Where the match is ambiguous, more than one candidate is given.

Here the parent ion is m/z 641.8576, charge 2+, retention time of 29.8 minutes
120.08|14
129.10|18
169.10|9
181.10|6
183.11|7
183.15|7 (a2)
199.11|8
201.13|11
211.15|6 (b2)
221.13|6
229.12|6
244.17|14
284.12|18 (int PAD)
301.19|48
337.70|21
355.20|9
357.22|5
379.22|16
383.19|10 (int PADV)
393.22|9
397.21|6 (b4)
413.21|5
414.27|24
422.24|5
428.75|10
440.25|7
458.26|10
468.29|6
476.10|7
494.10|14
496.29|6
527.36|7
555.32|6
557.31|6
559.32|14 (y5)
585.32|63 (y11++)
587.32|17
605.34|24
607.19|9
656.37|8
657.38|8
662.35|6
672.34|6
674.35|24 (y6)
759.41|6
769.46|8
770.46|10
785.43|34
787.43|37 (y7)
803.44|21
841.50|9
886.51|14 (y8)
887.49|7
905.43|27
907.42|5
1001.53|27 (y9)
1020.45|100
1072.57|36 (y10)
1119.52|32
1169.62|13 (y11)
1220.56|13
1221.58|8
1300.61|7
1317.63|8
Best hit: IPADVLDAEIAR
Est. probability: 99%
PTMs: none
Molecular formula: C56H95N15O19
Precursor error: +6.1 ppm
Explained intensity: 28%
Cleavages seen: 7 of 11
Protein: Pyridine nucleotide-disulfide oxidoreductase (C3Y92_19830, A0A4P6HQF6)
Observed mass: 1281.701 Da

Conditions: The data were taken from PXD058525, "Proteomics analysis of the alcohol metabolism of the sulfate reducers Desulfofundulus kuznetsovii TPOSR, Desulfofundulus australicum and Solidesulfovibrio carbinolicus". Sample details: material: cells; genotype: wild type; treatment: electron donor: methanol; dose: 20 mM; medium: sulfate basal medium with cobalt and vitamin B12; time: mid-exponential phase. Cleavage enzyme: trypsin. Peptides were fragmented with HCD and the spectra were recorded on Orbitrap Exploris 480.